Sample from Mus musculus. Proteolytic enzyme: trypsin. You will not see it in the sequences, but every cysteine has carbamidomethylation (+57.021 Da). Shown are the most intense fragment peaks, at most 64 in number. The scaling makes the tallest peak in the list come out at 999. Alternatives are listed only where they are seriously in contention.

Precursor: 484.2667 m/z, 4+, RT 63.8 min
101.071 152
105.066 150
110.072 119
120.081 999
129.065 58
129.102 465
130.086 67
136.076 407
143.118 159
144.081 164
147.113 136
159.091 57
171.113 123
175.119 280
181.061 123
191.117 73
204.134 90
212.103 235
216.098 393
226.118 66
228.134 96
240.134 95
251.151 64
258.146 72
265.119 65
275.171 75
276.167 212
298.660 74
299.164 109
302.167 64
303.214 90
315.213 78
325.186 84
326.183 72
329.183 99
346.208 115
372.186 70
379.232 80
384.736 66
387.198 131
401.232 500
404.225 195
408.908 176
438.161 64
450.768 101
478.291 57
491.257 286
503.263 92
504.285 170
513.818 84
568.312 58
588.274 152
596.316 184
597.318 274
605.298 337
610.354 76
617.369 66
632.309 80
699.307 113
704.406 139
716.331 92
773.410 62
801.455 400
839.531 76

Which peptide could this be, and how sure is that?
SQLKIDKAVAFQNSQTR (99%)

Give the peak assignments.
immonium Q = 101.071 | immonium F = 120.081 | y(1) = 175.119 | b(2) = 216.098 | y(2) = 276.167 | b(3) = 329.183 | y(3)-NH3 = 387.198 | b(11)+++ = 401.232 | y(3) = 404.225 | y(4) = 491.257 | y(5)-NH3 = 588.274 | y(5) = 605.298 | y(6)-NH3 = 716.331

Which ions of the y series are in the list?
y1, y2, y3, y4 and y5.

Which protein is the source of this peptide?
Cytochrome b-c1 complex subunit 2, mitochondrial (Uqcrc2, Q9DB77), residues 156 to 172.

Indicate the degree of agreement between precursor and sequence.
The computed m/z is 484.2668; the error is therefore -0.2 ppm.

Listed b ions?
b2, b3 and b11.